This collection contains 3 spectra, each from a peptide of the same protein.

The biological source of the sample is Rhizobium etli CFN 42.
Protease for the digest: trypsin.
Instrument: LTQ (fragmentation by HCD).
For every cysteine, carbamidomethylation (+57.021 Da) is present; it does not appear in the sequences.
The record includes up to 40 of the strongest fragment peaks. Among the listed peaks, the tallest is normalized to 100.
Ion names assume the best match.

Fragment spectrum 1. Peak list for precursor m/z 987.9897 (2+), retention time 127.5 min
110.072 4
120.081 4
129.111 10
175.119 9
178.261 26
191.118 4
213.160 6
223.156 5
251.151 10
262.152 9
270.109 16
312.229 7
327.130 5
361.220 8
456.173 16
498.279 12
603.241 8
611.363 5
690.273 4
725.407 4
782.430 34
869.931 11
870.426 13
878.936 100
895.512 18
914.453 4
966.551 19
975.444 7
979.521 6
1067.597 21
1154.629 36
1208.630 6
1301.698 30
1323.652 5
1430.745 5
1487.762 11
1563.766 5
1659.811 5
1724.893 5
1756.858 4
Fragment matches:
175.119: y1 +R
262.152: y2 +S
361.220: y3 +V
498.279: y4 +H
611.363: y5 +L
725.407: y6 +N
782.430: y7 +G
895.512: y8 +I
966.551: y9 +A
1067.597: y10 +T
1154.629: y11 +S
1301.698: y12 +F
1430.745: y13 +E
1487.762: y14 +G
1659.811: y16 +GD
1756.858: y17 +P
878.936: y17^2+
914.453: y18^2+ +A
869.931: y17-H2O^2+
870.426: y17-NH3^2+
191.118: a2
223.156: int LH-CO
251.151: int LH
270.109: int PGD
327.130: int PGDG
456.173: int PGDGE
603.241: int PGDGEF
110.072: immonium H
120.081: immonium F
Match: FAPGDGEFSTAIGNLHVSR
Estimated confidence: almost certain

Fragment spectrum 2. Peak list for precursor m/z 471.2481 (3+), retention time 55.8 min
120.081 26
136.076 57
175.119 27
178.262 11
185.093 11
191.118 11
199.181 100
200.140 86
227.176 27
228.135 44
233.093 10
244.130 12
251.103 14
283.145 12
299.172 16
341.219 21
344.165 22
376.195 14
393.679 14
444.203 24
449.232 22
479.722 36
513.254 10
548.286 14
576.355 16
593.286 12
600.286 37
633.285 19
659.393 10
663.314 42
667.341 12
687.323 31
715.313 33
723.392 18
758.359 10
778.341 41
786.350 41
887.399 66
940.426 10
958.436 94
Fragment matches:
175.119: y1 +R
376.195: y3 +SN
513.254: y4 +H
600.286: y5 +S
715.313: y6 +D
786.350: y7 +A
393.679: y7^2+
887.399: y8 +T
444.203: y8^2+
958.436: y9 +A
479.722: y9^2+
593.286: y11^2+ +NI
227.176: b2 +LI
341.219: b3 +N
940.426: y9-H2O
199.181: a2
200.140: int IN-CO
228.135: int IN
244.130: int ATA
299.172: int NIA
Match: LINIATADSHSNR
Estimated confidence: almost certain

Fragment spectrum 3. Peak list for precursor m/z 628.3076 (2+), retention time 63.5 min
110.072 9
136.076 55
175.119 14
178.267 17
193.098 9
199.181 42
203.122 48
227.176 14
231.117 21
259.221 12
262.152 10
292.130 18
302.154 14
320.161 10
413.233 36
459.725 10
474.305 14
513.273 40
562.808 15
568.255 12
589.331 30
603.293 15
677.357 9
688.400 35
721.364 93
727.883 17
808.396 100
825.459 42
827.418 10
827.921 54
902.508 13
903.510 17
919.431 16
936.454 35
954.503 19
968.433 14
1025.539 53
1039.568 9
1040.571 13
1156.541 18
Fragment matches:
175.119: y1 +R
262.152: y2 +S
721.364: y6
808.396: y7 +S
936.454: y8 +Q
1156.541: y10 +GY
320.161: b3 +VGY
919.431: y8-NH3
459.725: y8-H2O^2+
302.154: b3-H2O
136.076: immonium Y
Match: VGYQSPSQFSR
Estimated confidence: almost certain

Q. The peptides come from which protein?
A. Probable transcriptional regulator protein, AraC family (RHE_CH02757, Q2K6K9).

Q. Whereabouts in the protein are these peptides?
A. FAPGDGEFSTAIGNLHVSR (18-36), LINIATADSHSNR (182-194), VGYQSPSQFSR (268-278).

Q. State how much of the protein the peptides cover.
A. 43 out of 302 residues (14%).